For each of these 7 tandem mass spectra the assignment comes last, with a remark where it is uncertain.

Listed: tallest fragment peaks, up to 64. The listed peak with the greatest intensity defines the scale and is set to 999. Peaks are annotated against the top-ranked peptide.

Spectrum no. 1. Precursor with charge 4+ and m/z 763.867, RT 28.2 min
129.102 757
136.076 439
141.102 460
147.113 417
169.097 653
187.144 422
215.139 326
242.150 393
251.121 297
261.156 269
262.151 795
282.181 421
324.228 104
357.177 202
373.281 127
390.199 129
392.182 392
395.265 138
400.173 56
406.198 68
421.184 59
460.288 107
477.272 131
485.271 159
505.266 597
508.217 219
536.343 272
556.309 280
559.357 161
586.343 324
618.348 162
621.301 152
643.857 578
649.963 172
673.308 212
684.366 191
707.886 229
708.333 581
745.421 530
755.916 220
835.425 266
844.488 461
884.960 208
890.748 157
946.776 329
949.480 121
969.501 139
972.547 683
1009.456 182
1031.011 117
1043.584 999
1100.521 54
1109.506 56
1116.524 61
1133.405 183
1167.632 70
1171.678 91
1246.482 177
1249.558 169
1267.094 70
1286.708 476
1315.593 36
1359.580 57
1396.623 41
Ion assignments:
- Imm-Y, 136.076
- a2, 187.144
- b2, 215.139
- y2, 262.151
- internal YEV, 392.182
- internal PAHD, 421.184
- y4, 508.217
- y5, 621.301
- y6, 708.333
- y15++, 835.425
- y16++, 884.960
- y23+++, 890.748
- y25+++, 946.776
- y17++, 949.480
- y18++, 1031.011
- b20++, 1116.524
- y22++, 1267.094
What it could be: {"ITPAHDQNDYEVGQRHGLEAISIMDSR": "90%"}

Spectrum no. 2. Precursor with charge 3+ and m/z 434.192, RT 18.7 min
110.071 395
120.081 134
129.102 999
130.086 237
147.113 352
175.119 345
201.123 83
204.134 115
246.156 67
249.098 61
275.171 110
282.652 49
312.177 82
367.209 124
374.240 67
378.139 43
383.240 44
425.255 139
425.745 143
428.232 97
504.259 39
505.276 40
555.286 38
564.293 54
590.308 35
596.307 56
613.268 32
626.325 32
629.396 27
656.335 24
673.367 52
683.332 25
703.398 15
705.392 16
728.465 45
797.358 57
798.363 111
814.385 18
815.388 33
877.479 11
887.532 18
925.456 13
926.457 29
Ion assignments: no ion series assigned
What it could be: unknown

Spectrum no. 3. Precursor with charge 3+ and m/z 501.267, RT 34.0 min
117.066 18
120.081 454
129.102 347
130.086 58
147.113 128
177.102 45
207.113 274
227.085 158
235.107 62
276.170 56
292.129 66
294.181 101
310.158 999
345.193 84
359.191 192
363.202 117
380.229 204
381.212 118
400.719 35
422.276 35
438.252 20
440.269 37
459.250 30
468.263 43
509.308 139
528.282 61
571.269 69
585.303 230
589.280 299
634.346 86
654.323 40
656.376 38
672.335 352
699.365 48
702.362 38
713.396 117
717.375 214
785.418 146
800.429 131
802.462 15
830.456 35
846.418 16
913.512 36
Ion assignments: no ion series assigned
What it could be: none found

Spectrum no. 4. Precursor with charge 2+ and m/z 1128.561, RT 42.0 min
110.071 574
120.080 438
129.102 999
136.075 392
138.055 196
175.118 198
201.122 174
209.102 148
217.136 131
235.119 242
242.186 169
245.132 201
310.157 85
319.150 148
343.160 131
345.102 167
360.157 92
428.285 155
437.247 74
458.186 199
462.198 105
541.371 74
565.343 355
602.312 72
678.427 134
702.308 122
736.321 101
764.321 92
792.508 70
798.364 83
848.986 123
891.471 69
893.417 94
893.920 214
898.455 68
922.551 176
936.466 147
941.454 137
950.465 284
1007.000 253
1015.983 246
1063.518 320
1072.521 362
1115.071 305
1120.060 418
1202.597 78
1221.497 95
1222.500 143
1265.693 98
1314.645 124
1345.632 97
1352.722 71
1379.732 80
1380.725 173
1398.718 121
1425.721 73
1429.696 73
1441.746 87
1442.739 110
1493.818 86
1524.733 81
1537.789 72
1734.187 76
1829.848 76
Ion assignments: no ion series assigned
What it could be: no peptide assigned

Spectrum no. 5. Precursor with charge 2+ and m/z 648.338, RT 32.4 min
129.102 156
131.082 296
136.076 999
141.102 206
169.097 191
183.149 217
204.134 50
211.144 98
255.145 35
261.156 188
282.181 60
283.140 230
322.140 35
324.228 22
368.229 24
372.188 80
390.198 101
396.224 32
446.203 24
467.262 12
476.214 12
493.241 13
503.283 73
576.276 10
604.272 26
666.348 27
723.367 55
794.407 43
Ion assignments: no ion series assigned
What it could be: no reliable match

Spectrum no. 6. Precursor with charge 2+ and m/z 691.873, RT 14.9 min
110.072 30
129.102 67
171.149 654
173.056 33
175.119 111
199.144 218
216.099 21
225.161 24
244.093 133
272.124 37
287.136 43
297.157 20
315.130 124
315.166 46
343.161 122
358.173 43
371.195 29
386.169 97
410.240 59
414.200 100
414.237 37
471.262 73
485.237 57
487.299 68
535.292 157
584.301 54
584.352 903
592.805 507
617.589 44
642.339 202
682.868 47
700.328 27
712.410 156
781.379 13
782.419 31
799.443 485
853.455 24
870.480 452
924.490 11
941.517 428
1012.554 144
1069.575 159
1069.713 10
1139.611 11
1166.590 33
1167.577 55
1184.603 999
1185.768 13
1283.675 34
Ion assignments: no ion series assigned
What it could be: no reliable match

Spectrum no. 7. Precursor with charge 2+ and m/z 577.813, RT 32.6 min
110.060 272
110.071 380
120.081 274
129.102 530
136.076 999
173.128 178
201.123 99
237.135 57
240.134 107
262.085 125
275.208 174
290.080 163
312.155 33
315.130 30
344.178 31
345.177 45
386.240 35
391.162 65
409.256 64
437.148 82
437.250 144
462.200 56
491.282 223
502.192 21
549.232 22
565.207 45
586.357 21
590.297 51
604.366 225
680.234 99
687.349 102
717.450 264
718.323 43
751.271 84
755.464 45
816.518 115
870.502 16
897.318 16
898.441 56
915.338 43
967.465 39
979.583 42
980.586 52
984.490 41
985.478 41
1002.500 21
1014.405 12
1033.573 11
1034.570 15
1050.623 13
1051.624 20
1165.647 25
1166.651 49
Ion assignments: no ion series assigned
What it could be: no reliable match

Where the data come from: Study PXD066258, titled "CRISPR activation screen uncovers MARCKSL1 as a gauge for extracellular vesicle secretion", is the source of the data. Organism: Homo sapiens. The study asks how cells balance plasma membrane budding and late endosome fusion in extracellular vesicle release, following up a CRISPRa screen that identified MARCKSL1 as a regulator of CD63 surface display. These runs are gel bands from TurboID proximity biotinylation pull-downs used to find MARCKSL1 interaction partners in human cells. The peptides come from proteins digested with trypsin. Peptide fragmentation: HCD.